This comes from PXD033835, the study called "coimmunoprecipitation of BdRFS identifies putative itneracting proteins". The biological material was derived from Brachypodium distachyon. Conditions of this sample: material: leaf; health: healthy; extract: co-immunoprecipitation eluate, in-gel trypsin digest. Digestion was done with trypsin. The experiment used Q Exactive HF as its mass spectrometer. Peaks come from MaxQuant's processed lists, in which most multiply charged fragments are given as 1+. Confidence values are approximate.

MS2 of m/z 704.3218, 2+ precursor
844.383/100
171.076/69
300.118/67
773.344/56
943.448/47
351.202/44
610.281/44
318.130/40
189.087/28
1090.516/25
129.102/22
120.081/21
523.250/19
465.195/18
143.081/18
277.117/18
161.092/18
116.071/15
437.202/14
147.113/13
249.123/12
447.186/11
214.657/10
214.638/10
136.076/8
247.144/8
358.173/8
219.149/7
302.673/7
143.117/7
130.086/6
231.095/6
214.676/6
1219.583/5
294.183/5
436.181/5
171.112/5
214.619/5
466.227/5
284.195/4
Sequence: STEFVAYSGDGFK
Match probability: 0.99
PTMs: none
Monoisotopic mass: 1406.6354 Da
Mass error: -4.5 ppm
Intensity explained: 89%
Ions assigned:
- immonium F, 120.08
- y1-H2O, 129.10
- y1-NH3, 130.09
- immonium Y, 136.08
- VA-CO internal, 143.12
- y1, 147.11
- a2, 161.09
- b2-H2O, 171.08
- VA internal, 171.11
- b2, 189.09
- FV-CO internal, 219.15
- TE internal, 231.10
- FV internal, 247.14
- EF-CO internal, 249.12
- EF internal, 277.12
- y2, 294.18
- b3-H2O, 300.12
- b3, 318.13
- y3, 351.20
- a4, 437.20
- b4-H2O, 447.19
- b4, 465.20
- y4, 466.23
- y5, 523.25
- y6, 610.28
- y7, 773.34
- y8, 844.38
- y9, 943.45
- y10, 1090.52